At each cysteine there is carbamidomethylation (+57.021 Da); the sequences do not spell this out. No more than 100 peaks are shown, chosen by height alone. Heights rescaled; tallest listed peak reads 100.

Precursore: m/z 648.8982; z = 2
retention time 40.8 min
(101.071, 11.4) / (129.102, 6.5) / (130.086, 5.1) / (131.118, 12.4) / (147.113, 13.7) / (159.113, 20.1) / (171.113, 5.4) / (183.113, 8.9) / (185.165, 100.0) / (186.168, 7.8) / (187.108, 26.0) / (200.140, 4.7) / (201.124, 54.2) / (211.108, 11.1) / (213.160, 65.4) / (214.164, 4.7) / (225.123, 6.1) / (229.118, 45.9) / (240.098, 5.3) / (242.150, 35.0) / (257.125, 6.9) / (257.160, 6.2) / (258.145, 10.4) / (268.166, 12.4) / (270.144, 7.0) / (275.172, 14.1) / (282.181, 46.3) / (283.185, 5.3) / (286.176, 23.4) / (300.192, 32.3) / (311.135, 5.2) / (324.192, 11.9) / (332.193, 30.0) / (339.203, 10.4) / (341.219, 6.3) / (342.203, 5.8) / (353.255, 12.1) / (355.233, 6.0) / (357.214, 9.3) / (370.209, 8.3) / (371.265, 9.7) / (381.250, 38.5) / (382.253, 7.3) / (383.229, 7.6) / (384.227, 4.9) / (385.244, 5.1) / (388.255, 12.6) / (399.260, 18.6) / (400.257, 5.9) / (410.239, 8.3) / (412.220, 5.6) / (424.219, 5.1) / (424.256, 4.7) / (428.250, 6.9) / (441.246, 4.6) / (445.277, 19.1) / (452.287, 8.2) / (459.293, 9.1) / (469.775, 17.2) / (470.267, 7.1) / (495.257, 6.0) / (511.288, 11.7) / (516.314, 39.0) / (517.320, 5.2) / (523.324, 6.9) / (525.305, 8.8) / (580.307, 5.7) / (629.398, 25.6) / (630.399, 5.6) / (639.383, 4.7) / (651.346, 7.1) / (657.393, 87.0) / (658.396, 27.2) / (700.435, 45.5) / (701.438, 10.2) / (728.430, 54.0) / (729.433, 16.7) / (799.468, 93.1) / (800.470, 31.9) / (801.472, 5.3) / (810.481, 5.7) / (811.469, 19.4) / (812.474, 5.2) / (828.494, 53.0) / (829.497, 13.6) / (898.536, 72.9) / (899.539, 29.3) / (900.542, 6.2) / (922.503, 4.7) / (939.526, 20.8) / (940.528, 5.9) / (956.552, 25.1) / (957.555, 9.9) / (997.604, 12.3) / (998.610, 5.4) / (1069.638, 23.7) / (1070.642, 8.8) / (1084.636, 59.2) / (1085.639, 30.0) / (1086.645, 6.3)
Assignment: LVSVVAAPTALQK (very strong, 99%)
PTMs: none | Formula: C59H105N15O17 | Monoisotopic mass: 1295.7813 Da | Precursor error: +0.4 ppm | Matched intensity: 62% | Bond coverage: 10 of 12 | Source protein: Uracil phosphoribosyltransferase (upp, P72753) | Position in protein: 165-177 | Observed mass: 1295.782 Da
Ion assignments:
a2 185.165
y8 799.468
y6 657.393
y9 898.536
b2 213.160
y11 1084.636
y7 728.430
b3-H2O 282.181
b4-H2O 381.250
int LQ 242.150
b3 300.192
y8+i 800.470
y11+i 1085.639
y9+i 899.539
y6+i 658.396
int VS 187.108
int VSV 286.176
int VS-CO 159.113
b4 399.260
y7+i 729.433
y2 275.172
y1 147.113
y3 388.255
int VSV-H2O 268.166
y10 997.604
int PTALQ 511.288
imm. Q 101.071
int VAAP 339.203
y2-NH3 258.145
a4 371.265
int SVVA 357.214
y4 459.293
a2+i 186.168
int PTAL 383.229
b4-H2O+i 382.253
int APT 270.144
y1-H2O 129.102
int VVAA 341.219
y11+2i 1086.645
y2-H2O 257.160
y9+2i 900.542
int VA 171.113
y10+i 998.610
b3-H2O+i 283.185
y8+2i 801.472
int VSVV 385.244
y1-NH3 130.086
b2+i 214.164
y6-H2O 639.383
Likely also present: EVLQQAIALGQK (2+, m/z 649.38): b2 229.118, y3 332.193, b3 342.203, y4 445.277, y5 516.314, y6 629.398, y7 700.435, y8 828.494, y9 956.552, y10 1069.638

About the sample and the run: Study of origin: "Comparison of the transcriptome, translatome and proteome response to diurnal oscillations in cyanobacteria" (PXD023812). The sample material stems from Synechocystis sp. PCC 6803 substr. GT-I. Sample details: strain: PCC 6803 substrain GT-I; material: cells; medium: BG-11; setting: turbidostat photobioreactor, artificial day-night light regime, 7% CO2. The digesting enzyme was trypsin. How were the spectra acquired? On Q Exactive HF, using HCD.